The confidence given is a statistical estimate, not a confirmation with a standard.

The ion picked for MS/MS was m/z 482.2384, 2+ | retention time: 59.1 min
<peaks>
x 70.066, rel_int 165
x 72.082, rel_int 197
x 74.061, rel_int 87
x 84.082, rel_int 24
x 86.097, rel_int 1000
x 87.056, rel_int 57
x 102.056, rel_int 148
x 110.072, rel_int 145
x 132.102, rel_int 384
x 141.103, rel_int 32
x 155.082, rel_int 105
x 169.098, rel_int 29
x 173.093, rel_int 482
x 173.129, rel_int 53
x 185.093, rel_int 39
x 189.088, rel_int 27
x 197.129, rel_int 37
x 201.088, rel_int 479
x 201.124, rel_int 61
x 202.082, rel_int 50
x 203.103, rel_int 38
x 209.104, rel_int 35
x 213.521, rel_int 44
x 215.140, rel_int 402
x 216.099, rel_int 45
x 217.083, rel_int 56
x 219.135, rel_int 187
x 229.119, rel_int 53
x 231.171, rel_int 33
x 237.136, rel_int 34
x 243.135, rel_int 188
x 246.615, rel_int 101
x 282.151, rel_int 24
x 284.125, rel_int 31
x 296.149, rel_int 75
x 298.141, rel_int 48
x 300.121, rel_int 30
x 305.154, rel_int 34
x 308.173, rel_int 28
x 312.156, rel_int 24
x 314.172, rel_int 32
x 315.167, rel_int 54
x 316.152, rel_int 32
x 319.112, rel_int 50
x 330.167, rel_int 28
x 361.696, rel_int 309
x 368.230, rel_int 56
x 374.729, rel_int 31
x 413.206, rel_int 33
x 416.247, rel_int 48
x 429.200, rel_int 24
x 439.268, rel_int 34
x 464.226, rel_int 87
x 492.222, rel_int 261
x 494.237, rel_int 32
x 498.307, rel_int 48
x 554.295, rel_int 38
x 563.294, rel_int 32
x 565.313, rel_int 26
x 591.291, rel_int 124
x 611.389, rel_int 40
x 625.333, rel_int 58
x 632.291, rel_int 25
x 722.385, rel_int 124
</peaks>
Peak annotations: 132.102: y1 +L, 219.135: y2 +S, 201.088: b2 +AE, 314.172: b3 +L, 429.200: b4 +D, 201.124: y2-H2O, 315.167: y3-H2O, 316.152: y3-NH3, 632.291: y6-H2O, 173.093: a2, 185.093: int(TT-H2O), 189.088: int(DT-CO), 202.082: int(NS), 203.103: int(TT), 216.099: int(TN), 217.083: int(DT), 229.119: int(LD), 312.156: int(LDT-H2O), 330.167: int(LDT), 74.061: imm(T), 86.097: imm(L/I), 87.056: imm(N), 102.056: imm(E)
Interpretation: AELDTTNSL, probability 0.99
Mods: none; Elemental formula: C39H66N10O18; Error: +6.8 ppm; Share of listed intensity explained: 51%; Bonds covered: 5 of 8; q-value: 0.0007; Species: Homo sapiens; Precursor neutral mass: 962.462 Da; Order not fixed by the main ion series: A1-E2, T5-N7
Likely interfering peptide: IEPADAHVL (2+), giving 231.171: y2, 243.135: b2, 368.230: y3, 439.268: y4, 554.295: y5, 625.333: y6, 722.385: y7

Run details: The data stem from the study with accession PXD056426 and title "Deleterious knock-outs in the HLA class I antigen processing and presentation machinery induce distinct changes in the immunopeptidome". Organism of origin: Homo sapiens. Sample details: strain: HAP1; material: cultured cells; extract: HLA class I immunopeptides (W6/32 immunoprecipitation). These peptides were analyzed without prior protease digestion. Acquisition: HCD on Q Exactive HF.